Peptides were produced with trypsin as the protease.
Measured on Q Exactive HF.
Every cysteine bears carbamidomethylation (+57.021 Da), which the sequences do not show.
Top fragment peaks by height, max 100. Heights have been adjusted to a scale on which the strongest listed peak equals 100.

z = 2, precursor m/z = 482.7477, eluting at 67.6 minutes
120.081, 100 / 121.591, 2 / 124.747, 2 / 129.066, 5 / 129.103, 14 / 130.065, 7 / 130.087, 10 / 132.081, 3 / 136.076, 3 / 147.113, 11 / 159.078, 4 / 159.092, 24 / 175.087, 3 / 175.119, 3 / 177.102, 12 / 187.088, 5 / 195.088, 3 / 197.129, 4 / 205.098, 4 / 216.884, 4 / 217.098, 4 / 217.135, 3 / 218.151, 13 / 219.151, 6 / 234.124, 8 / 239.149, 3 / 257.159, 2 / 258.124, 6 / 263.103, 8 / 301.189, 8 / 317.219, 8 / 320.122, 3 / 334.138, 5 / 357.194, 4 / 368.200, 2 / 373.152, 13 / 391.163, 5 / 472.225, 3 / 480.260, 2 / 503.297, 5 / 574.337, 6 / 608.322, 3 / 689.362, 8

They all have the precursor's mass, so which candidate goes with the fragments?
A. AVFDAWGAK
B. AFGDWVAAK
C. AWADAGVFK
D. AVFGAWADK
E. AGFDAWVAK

E

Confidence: firm, 99%
Ions assigned:
F immonium	120.081
W immonium	159.092
y1-H2O+	129.103
b4-H2O+	373.152
y2+	218.151
int GF-CO	177.102
y1+	147.113
y1-NH3+	130.087
y3+	317.219
y6+	689.362
int FD	263.103
b3-H2O+	258.124
y5+	574.337
b4+	391.163
b2+	129.066
y4+	503.297
int FDA	334.138
int GF	205.098
int AWV	357.194